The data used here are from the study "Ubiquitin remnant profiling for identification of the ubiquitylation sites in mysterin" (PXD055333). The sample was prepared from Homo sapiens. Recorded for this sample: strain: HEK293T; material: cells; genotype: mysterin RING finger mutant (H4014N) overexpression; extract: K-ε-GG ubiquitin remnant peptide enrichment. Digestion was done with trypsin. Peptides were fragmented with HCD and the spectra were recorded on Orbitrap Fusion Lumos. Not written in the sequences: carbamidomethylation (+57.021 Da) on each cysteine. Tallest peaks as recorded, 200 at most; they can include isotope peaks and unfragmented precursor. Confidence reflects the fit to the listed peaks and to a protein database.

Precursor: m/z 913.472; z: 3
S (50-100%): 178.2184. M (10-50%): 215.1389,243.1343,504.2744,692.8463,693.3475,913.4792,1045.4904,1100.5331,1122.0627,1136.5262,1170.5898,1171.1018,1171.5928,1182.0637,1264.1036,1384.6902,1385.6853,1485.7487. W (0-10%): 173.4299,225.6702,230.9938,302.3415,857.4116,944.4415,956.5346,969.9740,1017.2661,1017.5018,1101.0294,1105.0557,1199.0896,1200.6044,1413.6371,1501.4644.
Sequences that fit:
- ELVGPPLAETVFTPK[+114.0429]TSPENVQDR | 90%
Mods: a diglycine remnant of ubiquitin on K15
Molecular formula: C120H192N32O41
Matched intensity: 42%
Bonds covered: 9 of 23
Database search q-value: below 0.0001
Protein match: E3 SUMO-protein ligase RanBP2 (RANBP2, P49792)
Residues: 1384-1407
Neutral mass: 2737.394 Da
Order taken from the database: E1-L2, P6-F12, P14-K15, P18-R24
Interpreted peaks: a2+ 215.1389, b2+ 243.1343, y11++ 692.8463, y11++ isotope 693.3475, y7+ 857.4116, y8+ 944.4415, y9+ 1045.4904, y19++ 1122.0627, y20++ 1170.5898, y20++ isotope 1171.1018, y21++ 1199.0896, y11+ 1384.6902, y11+ isotope 1385.6853, y12+ 1485.7487